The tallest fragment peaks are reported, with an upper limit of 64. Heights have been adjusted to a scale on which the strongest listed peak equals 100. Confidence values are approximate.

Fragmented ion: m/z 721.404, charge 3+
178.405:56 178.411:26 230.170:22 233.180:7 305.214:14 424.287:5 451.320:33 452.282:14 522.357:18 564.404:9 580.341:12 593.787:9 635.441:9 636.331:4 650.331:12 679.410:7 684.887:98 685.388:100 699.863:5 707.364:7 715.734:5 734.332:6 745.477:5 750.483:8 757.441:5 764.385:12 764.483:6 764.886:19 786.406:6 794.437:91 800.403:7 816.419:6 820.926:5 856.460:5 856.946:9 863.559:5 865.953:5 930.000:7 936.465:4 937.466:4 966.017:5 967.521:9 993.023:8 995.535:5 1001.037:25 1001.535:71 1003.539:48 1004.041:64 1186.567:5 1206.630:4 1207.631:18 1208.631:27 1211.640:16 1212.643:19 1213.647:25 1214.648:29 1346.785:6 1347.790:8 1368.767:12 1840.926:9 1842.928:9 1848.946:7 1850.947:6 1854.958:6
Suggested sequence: [TMTpro]-FQVDPSGEIVELAK[TMTpro] with a sodium ion in place of a proton (+21.982 Da) (unlocalised) - 90%
Measured neutral mass: 2161.190 Da
Identified fragments: 305.214 is intact tag | 424.287 is a1 | 451.320 is y1 | 452.282 is b1 | 522.357 is y2 | 580.341 is b2 | 635.441 is y3 | 679.410 is b3 | 684.887 is y10^2 | 685.388 is y10^2+i | 715.734 is p-17^3 | 764.483 is y4 | 794.437 is b4 | 863.559 is y5 | 1186.567 is b8 | 1368.767 is y10

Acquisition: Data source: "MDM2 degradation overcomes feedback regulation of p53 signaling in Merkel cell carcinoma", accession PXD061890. The sample material stems from Homo sapiens. Peptides were produced with trypsin as the protease. Data were collected with HCD fragmentation on Orbitrap Fusion Lumos.